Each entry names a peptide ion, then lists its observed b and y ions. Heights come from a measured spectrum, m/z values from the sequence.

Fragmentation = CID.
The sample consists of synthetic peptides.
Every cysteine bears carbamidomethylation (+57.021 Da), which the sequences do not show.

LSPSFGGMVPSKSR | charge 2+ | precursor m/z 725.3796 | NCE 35
262.151 [8] (y2)
298.176 [2] (b3)
385.208 [4] (b4)
390.246 [9] (y3)
431.234 [4] (y8^2)
459.745 [5] (y9^2)
477.278 [4] (y4)
532.277 [16] (b5)
533.279 [47] (y10^2)
574.331 [202] (y5)
589.298 [9] (b6)
594.808 [6] (b12^2)
625.322 [999] (y12^2)
638.324 [7] (b13^2)
646.320 [18] (b7)
668.838 [320] (y13^2)
673.399 [102] (y6)
777.360 [8] (b8)
804.440 [17] (y7)
861.461 [47] (y8)
876.428 [40] (b9)
918.483 [124] (y9)
973.481 [3] (b10)
1060.513 [3] (b11)
1065.551 [46] (y10)
1152.583 [23] (y11)
1188.608 [5] (b12)
1249.636 [33] (y12)
1275.640 [9] (b13)
1336.668 [1] (y13)

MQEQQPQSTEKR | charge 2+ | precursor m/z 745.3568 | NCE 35
260.106 [81] (b2)
303.214 [100] (y2)
389.149 [96] (b3)
423.227 [16] (y7^2)
432.257 [16] (y3)
517.208 [102] (b4)
533.304 [39] (y4)
551.286 [24] (y9^2)
615.807 [74] (y10^2)
620.336 [125] (y5)
645.266 [153] (b5)
845.448 [999] (y7)
870.377 [19] (b7)
957.409 [42] (b8)
973.506 [206] (y8)
1058.457 [6] (b9)
1101.565 [101] (y9)
1187.500 [56] (b10)
1230.607 [110] (y10)
1315.595 [18] (b11)

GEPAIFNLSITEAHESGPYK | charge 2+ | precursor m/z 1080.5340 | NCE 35
310.176 [2] (y2)
355.161 [28] (b4)
407.229 [37] (y3)
464.250 [72] (y4)
468.245 [103] (b5)
551.282 [156] (y5)
615.314 [104] (b6)
616.301 [24] (y11^2)
680.325 [139] (y6)
716.359 [15] (y13^2)
729.357 [48] (b7)
740.875 [3] (b14^2)
773.381 [57] (y14^2)
805.396 [5] (b15^2)
817.384 [265] (y7)
842.441 [211] (b8)
846.915 [268] (y15^2)
848.912 [14] (b16^2)
877.423 [9] (b17^2)
888.421 [346] (y8)
903.457 [175] (y16^2)
929.473 [84] (b9)
938.976 [10] (y17^2)
1007.481 [127] (b19^2)
1017.464 [232] (y9)
1042.557 [126] (b10)
1052.023 [10] (y19^2)
1118.511 [873] (y10)
1143.604 [54] (b11)
1231.595 [322] (y11)
1272.647 [45] (b12)
1318.627 [999] (y12)
1343.684 [70] (b13)
1431.711 [317] (y13)
1480.743 [138] (b14)
1545.754 [410] (y14)
1609.786 [148] (b15)
1692.823 [573] (y15)
1696.818 [87] (b16)
1753.839 [55] (b17)
1805.907 [44] (y16)
1850.892 [1] (b18)
1876.944 [10] (y17)
1973.997 [10] (y18)

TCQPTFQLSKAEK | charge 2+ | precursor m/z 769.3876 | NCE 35
262.086 [90] (b2)
276.155 [13] (y2)
338.205 [4] (y6^2)
347.193 [50] (y3)
390.144 [80] (b3)
402.235 [2] (y7^2)
475.287 [44] (y4)
487.197 [7] (b4)
526.293 [17] (y9^2)
562.320 [106] (y5)
574.819 [47] (y10^2)
588.245 [20] (b5)
596.295 [13] (b10^2)
638.848 [94] (y11^2)
675.404 [95] (y6)
696.335 [30] (b12^2)
718.864 [79] (y12^2)
803.462 [88] (y7)
863.372 [25] (b7)
950.531 [91] (y8)
976.456 [45] (b8)
1051.578 [65] (y9)
1063.488 [26] (b9)
1148.631 [999] (y10)
1191.583 [22] (b10)
1262.620 [27] (b11)
1276.690 [99] (y11)
1391.662 [85] (b12)
1436.720 [1] (y12)

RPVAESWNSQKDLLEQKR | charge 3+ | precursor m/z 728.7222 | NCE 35
216.140 [5] (y3^2)
254.161 [35] (b2)
277.158 [2] (b5^2)
303.214 [33] (y2)
337.203 [26] (y5^2)
353.230 [66] (b3)
393.745 [47] (y6^2)
413.714 [39] (b7^2)
424.267 [78] (b4)
431.272 [225] (y3)
451.259 [71] (y7^2)
470.735 [57] (b8^2)
514.251 [92] (b9^2)
515.306 [163] (y8^2)
553.309 [216] (b5)
560.315 [324] (y4)
578.281 [20] (b10^2)
579.336 [43] (y9^2)
622.852 [163] (y10^2)
640.341 [200] (b6)
642.328 [86] (b11^2)
673.399 [379] (y5)
679.873 [55] (y11^2)
699.842 [615] (b12^2)
756.384 [121] (b13^2)
772.913 [35] (y12^2)
786.483 [674] (y6)
812.926 [62] (b14^2)
816.429 [194] (y13^2)
826.421 [259] (b7)
877.447 [109] (b15^2)
880.950 [23] (y14^2)
901.510 [999] (y7)
916.469 [63] (y15^2)
940.464 [347] (b8)
941.476 [239] (b16^2)
966.003 [49] (y16^2)
1005.524 [572] (b17^2)
1014.529 [473] (y17^2)
1027.496 [154] (b9)
1029.605 [368] (y8)
1155.554 [343] (b10)
1157.664 [101] (y9)
1244.696 [46] (y10)
1283.649 [46] (b11)
1358.739 [18] (y11)
1398.676 [18] (b12)
1511.760 [2] (b13)
1544.818 [3] (y12)
1624.844 [8] (b14)
1631.850 [5] (y13)
1753.887 [4] (b15)
1831.930 [2] (y15)

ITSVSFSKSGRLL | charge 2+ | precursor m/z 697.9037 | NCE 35
215.139 [31] (b2)
245.186 [9] (y2)
302.171 [13] (b3)
337.221 [14] (y6^2)
380.737 [20] (y7^2)
401.239 [37] (b4)
401.287 [37] (y3)
454.272 [50] (y8^2)
458.309 [154] (y4)
469.253 [39] (b9^2)
488.271 [31] (b5)
497.764 [229] (b10^2)
497.788 [229] (y9^2)
545.341 [515] (y5)
547.322 [164] (y10^2)
575.814 [230] (b11^2)
590.838 [999] (y11^2)
632.356 [350] (b12^2)
635.340 [42] (b6)
641.362 [784] (y12^2)
673.436 [257] (y6)
722.372 [20] (b7)
760.468 [517] (y7)
850.467 [53] (b8)
907.536 [394] (y8)
937.499 [87] (b9)
994.520 [769] (b10)
994.568 [769] (y9)
1093.636 [76] (y10)
1150.621 [19] (b11)
1180.668 [181] (y11)
1263.706 [3] (b12)
1281.716 [22] (y12)

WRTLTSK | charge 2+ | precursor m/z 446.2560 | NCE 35
147.113 [259] (y1)
234.145 [409] (y2)
275.166 [21] (y5^2)
279.163 [5] (b4^2)
329.687 [28] (b5^2)
335.193 [184] (y3)
343.188 [217] (b2)
353.216 [44] (y6^2)
373.203 [67] (b6^2)
549.324 [253] (y5)
557.319 [397] (b4)
658.367 [849] (b5)
705.425 [55] (y6)
745.399 [999] (b6)

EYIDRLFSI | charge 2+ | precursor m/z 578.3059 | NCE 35
219.134 [248] (y2)
293.113 [9] (b2)
318.197 [2] (y5^2)
339.166 [5] (b5^2)
366.202 [130] (y3)
406.197 [52] (b3)
432.253 [79] (y7^2)
469.243 [44] (b7^2)
479.286 [87] (y4)
512.759 [999] (b8^2)
513.785 [267] (y8^2)
521.224 [37] (b4)
635.388 [22] (y5)
677.325 [12] (b5)
750.414 [132] (y6)
790.409 [82] (b6)
863.499 [86] (y7)
937.478 [138] (b7)
1024.510 [52] (b8)
1026.562 [36] (y8)

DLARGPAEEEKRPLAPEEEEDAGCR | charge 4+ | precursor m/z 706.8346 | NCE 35
229.118 [9] (b2)
232.108 [3] (y4^2)
257.143 [2] (b5^2)
289.621 [7] (y5^2)
300.155 [6] (b3)
335.150 [30] (y2)
341.188 [8] (b7^2)
354.142 [17] (y6^2)
392.171 [237] (y3)
399.535 [10] (b11^3)
405.709 [11] (b8^2)
418.664 [4] (y7^2)
451.569 [2] (b12^3)
456.257 [27] (b4)
463.208 [642] (y4)
470.230 [16] (b9^2)
483.185 [13] (y8^2)
483.920 [7] (b13^3)
513.278 [14] (b5)
534.751 [9] (b10^2)
545.293 [28] (b15^3)
547.706 [7] (y9^2)
578.235 [579] (y5)
586.281 [32] (y15^3)
596.233 [288] (y10^2)
610.331 [12] (b6)
620.659 [278] (b17^3)
631.751 [16] (y11^2)
663.673 [189] (b18^3)
672.309 [45] (y17^3)
676.849 [52] (b12^2)
681.368 [53] (b7)
688.293 [16] (y12^2)
706.687 [1] (b19^3)
707.278 [4] (y6)
715.324 [8] (y18^3)
736.820 [18] (y13^2)
739.003 [18] (y19^3)
771.354 [6] (y20^3)
781.918 [158] (b14^2)
790.361 [48] (y21^3)
810.410 [115] (b8)
811.722 [195] (b22^3)
814.870 [26] (y14^2)
817.436 [999] (b15^2)
830.730 [52] (b23^3)
836.320 [226] (y7)
842.394 [15] (y22^3)
865.963 [24] (b16^2)
866.073 [24] (y23^3)
878.918 [44] (y15^2)
884.073 [21] (b24^3)
903.768 [5] (y24^3)
930.484 [379] (b17^2)
939.453 [106] (b9)
943.439 [19] (y16^2)
965.363 [138] (y8)
995.005 [277] (b18^2)
1007.960 [10] (y17^2)
1059.527 [175] (b19^2)
1068.496 [71] (b10)
1072.482 [4] (y18^2)
1094.406 [31] (y9)
1108.000 [4] (y19^2)
1124.048 [22] (b20^2)
1156.527 [2] (y20^2)
1181.562 [10] (b21^2)
1191.458 [20] (y10)
1196.591 [5] (b11)
1245.591 [3] (b23^2)
1262.495 [3] (y11)
1325.606 [1] (b24^2)
1352.692 [1] (b12)
1375.579 [1] (y12)
1472.632 [1] (y13)

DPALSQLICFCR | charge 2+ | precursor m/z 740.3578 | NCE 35
213.087 [17] (b2)
284.124 [182] (b3)
335.150 [82] (y2)
397.208 [193] (b4)
482.218 [295] (y3)
484.240 [111] (b5)
498.741 [6] (y7^2)
542.257 [33] (y8^2)
598.799 [36] (y9^2)
612.299 [141] (b6)
634.318 [64] (y10^2)
642.249 [999] (y4)
682.844 [108] (y11^2)
725.383 [691] (b7)
755.333 [620] (y5)
838.467 [801] (b8)
868.417 [291] (y6)
996.475 [235] (y7)
998.498 [216] (b9)
1083.507 [817] (y8)
1145.566 [105] (b10)
1196.591 [102] (y9)
1267.629 [7] (y10)
1305.597 [68] (b11)

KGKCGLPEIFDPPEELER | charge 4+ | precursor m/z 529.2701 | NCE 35
158.755 [1] (b4^3)
175.119 [25] (y1)
186.124 [2] (b2)
209.126 [5] (y3^2)
215.456 [2] (b6^3)
266.139 [1] (b5^2)
273.648 [8] (y4^2)
290.822 [1] (b8^3)
304.162 [47] (y2)
314.219 [2] (b3)
322.681 [11] (b6^2)
328.516 [2] (b9^3)
338.169 [3] (y5^2)
371.207 [3] (b7^2)
377.539 [36] (b10^3)
386.695 [105] (y6^2)
415.881 [33] (b11^3)
417.246 [113] (y3)
435.222 [418] (y7^2)
435.729 [418] (b8^2)
448.232 [70] (b12^3)
480.583 [69] (b13^3)
492.271 [100] (b9^2)
492.735 [100] (y8^2)
523.597 [4] (b14^3)
546.288 [187] (y4)
565.805 [43] (b10^2)
566.612 [110] (b15^3)
604.306 [31] (b16^3)
623.318 [999] (b11^2)
644.355 [19] (b6)
671.845 [559] (b12^2)
675.331 [166] (y5)
720.371 [16] (b13^2)
741.408 [5] (b7)
772.384 [88] (y6)
784.893 [119] (b14^2)
792.401 [4] (y13^2)
849.414 [67] (b15^2)
869.436 [18] (y7)
870.450 [13] (b8)
900.927 [1] (y15^2)
905.956 [3] (b16^2)
964.975 [1] (y16^2)
970.477 [1] (b17^2)
983.534 [1] (b9)
984.463 [3] (y8)
1130.603 [1] (b10)
1131.532 [1] (y9)
1245.630 [4] (b11)

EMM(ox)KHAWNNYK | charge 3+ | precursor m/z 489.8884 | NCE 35
147.113 [75] (y1)
155.592 [3] (y2^2)
212.613 [44] (y3^2)
261.090 [90] (b2)
268.614 [4] (b4^2)
269.635 [16] (y4^2)
310.176 [55] (y2)
337.143 [94] (b5^2)
362.674 [84] (y5^2)
372.662 [142] (b6^2)
398.193 [999] (y6^2)
408.126 [28] (b3)
424.219 [110] (y3)
465.702 [127] (b7^2)
466.722 [314] (y7^2)
522.723 [29] (b8^2)
530.770 [265] (y8^2)
536.221 [12] (b4)
538.262 [417] (y4)
579.745 [43] (b9^2)
604.287 [638] (y9^2)
661.276 [517] (b10^2)
669.808 [140] (y10^2)
673.280 [99] (b5)
724.341 [523] (y5)
744.317 [22] (b6)
795.378 [331] (y6)
930.396 [4] (b7)
932.437 [24] (y7)
1044.439 [4] (b8)
1060.532 [5] (y8)

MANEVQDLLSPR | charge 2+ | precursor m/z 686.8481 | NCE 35
272.172 [213] (y2)
317.128 [1] (b3)
359.204 [3] (y3)
446.170 [1] (b4)
464.267 [11] (y8^2)
472.288 [314] (y4)
528.788 [2] (y9^2)
545.239 [6] (b5)
585.372 [6] (y5)
585.809 [6] (y10^2)
621.328 [6] (y11^2)
673.297 [1] (b6)
700.399 [186] (y6)
828.457 [6] (y7)
901.408 [999] (b8)
927.526 [6] (y8)
1056.568 [1] (y9)
1101.525 [95] (b10)
1170.611 [7] (y10)
1198.577 [99] (b11)

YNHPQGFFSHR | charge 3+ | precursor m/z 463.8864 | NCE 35
156.593 [26] (y2^2)
175.119 [58] (y1)
200.109 [54] (y3^2)
208.090 [4] (b3^2)
256.616 [8] (b4^2)
273.643 [224] (y4^2)
278.114 [165] (b2)
312.178 [129] (y2)
320.646 [22] (b5^2)
347.177 [108] (y5^2)
349.156 [22] (b6^2)
375.688 [97] (y6^2)
399.210 [650] (y3)
415.172 [310] (b3)
422.690 [173] (b7^2)
439.717 [15] (y7^2)
488.243 [809] (y8^2)
496.225 [75] (b8^2)
512.225 [7] (b4)
539.741 [48] (b9^2)
546.278 [816] (y4)
556.773 [999] (y9^2)
608.270 [46] (b10^2)
613.794 [279] (y10^2)
640.284 [56] (b5)
693.347 [52] (y5)
697.305 [98] (b6)
750.368 [138] (y6)
844.374 [154] (b7)
878.427 [36] (y7)
975.480 [18] (y8)
991.442 [20] (b8)
1078.474 [3] (b9)